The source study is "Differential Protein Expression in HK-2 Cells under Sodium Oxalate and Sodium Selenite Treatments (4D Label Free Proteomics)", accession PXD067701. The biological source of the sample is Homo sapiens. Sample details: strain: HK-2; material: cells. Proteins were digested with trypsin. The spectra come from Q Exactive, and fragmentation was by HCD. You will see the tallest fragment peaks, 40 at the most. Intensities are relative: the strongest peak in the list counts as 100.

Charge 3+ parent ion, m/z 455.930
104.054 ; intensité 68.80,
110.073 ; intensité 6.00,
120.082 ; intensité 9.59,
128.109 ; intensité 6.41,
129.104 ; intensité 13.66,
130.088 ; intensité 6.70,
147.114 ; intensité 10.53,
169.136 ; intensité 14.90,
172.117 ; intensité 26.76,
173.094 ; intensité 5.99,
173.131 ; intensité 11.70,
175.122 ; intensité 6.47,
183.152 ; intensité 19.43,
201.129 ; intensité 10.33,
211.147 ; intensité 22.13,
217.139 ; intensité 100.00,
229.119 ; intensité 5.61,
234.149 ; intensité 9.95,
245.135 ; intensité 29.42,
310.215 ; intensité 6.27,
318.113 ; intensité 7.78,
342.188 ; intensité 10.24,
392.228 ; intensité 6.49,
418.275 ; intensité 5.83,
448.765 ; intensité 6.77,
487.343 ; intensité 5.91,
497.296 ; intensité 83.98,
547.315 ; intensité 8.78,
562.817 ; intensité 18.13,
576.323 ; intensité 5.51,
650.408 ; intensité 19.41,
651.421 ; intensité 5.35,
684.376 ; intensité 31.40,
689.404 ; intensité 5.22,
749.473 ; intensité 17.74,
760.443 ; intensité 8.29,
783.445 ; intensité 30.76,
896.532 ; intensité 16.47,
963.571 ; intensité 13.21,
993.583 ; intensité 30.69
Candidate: VTAMDVVYALKR
Reliability: good
Intensity explained: 21% | Backbone bonds with an ion: 6 of 11 | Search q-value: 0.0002 | Neutral mass: 1364.768 Da | Termini: one end was not made by the enzyme | Residues the ladder does not order: V1-T2, A3-M4, D5-V6, A9-K11
Peak labels: imm M = 104.054 | a2 = 173.131 | y1 = 175.122 | b2 = 201.129 | y4 = 487.343 | y5 = 650.408 | y6 = 749.473 | y8 = 963.571